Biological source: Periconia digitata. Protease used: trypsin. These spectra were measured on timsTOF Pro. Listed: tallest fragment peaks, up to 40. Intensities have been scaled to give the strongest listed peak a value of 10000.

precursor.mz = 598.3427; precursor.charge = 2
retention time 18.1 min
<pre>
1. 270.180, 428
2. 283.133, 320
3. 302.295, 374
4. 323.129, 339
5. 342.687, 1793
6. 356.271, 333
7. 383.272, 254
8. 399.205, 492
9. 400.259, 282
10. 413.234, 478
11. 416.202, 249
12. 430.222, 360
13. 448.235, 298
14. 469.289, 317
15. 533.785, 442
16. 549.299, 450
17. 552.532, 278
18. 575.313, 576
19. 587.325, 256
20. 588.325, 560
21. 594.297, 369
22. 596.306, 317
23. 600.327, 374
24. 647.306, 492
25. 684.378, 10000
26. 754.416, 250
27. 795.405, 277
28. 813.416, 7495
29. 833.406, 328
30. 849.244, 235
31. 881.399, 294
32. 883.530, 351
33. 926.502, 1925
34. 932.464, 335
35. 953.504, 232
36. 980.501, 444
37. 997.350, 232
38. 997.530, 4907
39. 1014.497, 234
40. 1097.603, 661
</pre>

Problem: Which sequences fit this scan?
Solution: VVAIEPNAVQR (99%)

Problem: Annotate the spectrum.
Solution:
  587.33 y5
  684.38 y6
  342.69 y6++
  813.42 y7
  926.50 y8
  997.53 y9
  270.18 b3
  795.41 y7-H2O
  980.50 y9-NH3

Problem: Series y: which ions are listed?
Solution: y5, y6, y7, y8 and y9.

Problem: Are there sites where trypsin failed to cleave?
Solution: No, none.